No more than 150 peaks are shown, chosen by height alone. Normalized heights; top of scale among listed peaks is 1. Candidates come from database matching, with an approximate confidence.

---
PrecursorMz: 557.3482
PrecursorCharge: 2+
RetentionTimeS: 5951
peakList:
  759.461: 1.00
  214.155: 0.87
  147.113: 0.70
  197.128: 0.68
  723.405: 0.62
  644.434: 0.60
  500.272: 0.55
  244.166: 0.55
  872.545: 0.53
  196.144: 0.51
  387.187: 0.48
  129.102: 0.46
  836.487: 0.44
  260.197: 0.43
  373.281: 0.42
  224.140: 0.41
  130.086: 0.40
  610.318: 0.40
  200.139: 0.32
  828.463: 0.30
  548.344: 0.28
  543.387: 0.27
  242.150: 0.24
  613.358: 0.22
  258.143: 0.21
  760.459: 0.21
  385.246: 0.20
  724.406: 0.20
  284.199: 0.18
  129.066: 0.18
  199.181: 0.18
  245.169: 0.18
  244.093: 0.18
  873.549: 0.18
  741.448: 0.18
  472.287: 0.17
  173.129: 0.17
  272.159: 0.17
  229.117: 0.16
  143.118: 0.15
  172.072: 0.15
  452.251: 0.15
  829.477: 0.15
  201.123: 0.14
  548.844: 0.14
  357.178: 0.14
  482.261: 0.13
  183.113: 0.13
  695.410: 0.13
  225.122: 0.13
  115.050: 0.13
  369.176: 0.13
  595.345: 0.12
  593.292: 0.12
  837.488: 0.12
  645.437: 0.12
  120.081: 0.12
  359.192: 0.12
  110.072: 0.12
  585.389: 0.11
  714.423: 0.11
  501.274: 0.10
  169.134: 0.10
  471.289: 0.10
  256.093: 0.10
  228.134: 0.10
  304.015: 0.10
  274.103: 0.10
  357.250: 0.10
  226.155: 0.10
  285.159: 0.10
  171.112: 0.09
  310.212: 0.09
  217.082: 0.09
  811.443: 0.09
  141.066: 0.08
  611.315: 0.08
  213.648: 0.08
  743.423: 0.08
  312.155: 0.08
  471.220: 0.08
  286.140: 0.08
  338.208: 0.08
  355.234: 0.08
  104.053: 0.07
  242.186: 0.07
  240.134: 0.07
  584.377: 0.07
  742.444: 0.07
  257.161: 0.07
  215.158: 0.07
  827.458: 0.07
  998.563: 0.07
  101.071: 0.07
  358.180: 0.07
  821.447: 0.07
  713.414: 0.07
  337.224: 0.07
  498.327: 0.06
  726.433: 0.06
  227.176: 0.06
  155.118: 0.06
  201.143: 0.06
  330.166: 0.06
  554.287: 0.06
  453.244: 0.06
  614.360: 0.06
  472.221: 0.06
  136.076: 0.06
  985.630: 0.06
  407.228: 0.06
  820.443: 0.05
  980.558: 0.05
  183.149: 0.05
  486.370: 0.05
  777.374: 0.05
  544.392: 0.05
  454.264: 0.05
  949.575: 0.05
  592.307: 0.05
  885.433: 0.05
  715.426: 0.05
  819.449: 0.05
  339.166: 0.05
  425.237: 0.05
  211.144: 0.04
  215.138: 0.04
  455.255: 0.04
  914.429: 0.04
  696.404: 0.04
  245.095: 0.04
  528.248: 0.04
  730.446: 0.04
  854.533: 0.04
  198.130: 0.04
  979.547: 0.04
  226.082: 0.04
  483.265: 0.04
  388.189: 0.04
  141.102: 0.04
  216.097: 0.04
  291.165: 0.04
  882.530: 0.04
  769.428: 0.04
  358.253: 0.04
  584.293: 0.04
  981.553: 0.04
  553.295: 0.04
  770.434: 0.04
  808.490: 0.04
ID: QLIDTGILIK (confidence 0.99)
Molecular formula: C51H92N12O15; Calculated mass: 1112.6805 Da; Precursor mass error: +1.2 ppm; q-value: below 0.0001; Observed mass: 1112.682 Da; Order not fixed by the main ion series: none
Peak assignments: a1 at 101.071, y1-H2O at 129.102, y1-NH3 at 130.086, int GI-CO at 143.118, y1 at 147.113, int GI at 171.112, int LI-CO at 199.181, int ID-CO at 201.123, a2 at 214.155, a2 isotope at 215.158, int DT at 217.082, b2-H2O at 224.140, b2-NH3 at 225.122, int LI at 227.176, int ID at 229.117, b2 at 242.150, y2-H2O at 242.186, int DTG-H2O at 256.093, y2 at 260.197, int TGI at 272.159, int DTG at 274.103, int GIL at 284.199, int IDT-H2O at 312.155, int IDT at 330.166, b3-H2O at 337.224, b3-NH3 at 338.208, b3 at 355.234, y3 at 373.281, int TGIL at 385.246, int IDTG at 387.187, int IDTG isotope at 388.189, b4-H2O at 452.251, y4 at 486.370, y5 at 543.387, y5 isotope at 544.392, p-H2O^2+ at 548.344, p-H2O^2+ isotope at 548.844, b5-H2O at 553.295, b5-NH3 at 554.287, b6-H2O at 610.318, y6 at 644.434, y6 isotope at 645.437, b7-H2O at 723.405, b7-H2O isotope at 724.406, y7-H2O at 741.448, y7-H2O isotope at 742.444, y7 at 759.461, y7 isotope at 760.459, b8-H2O at 836.487, b8-H2O isotope at 837.488, y8-H2O at 854.533, y8 at 872.545, y8 isotope at 873.549, b9-H2O at 949.575, y9 at 985.630

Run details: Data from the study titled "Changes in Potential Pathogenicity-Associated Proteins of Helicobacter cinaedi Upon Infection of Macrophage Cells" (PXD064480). Species of origin: Helicobacter cinaedi CCUG 18818 = ATCC BAA-847. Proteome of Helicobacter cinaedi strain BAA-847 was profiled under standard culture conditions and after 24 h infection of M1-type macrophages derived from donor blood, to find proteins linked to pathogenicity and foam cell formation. The peptides come from proteins digested with trypsin. Mass spectrometer: Q Exactive HF.